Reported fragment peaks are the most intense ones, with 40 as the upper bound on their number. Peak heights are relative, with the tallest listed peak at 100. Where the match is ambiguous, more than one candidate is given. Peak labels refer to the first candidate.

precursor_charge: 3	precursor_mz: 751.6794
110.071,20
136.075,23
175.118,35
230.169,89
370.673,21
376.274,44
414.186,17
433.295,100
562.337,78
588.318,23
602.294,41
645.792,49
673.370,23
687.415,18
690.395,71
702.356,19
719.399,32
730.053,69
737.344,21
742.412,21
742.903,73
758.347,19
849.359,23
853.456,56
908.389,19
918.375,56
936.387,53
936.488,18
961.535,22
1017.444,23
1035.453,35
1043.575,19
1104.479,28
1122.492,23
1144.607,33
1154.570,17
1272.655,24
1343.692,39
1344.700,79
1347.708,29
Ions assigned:
y1 +K(+229.16) 376.274
y2 +G 433.295
y3 +E 562.337
y4 +Q 690.395
y5 +Y 853.456
b4 602.294
b6 +SC(+57.02) 849.359
b7 +S 936.387
b8 +V 1035.453
b9 +S 1122.492
y4-NH3 673.370
y6-CH4SO 936.488
y8-CH4SO 1154.570
b7-H2O 918.375
b8-H2O 1017.444
b9-H2O 1104.479
a7 908.389
imm. Y 136.075
tag ion 230.169
Leading candidate: (+229.16)-ADGESC(+57.02)SVSMM(+15.99)YQEGK(+229.16)
Chance of being right: 50%
Alternative assignments: (+229.16)-ADGESC(+57.02)SVSM(+15.99)MYQEGK(+229.16) - 45%
Too few site-determining ions to place the modification firmly.
Protein: Serpin family C member 1 (SERPINC1, A0ABI7WBG2) | Residues: 319-334 | Neutral mass: 2252.016 Da

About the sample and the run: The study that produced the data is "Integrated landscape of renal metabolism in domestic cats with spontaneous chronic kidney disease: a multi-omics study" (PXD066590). The sample originates from Felis catus. Conditions of this sample: material: kidney cortex. Proteolytic enzyme: trypsin. Acquired on Orbitrap Fusion Lumos.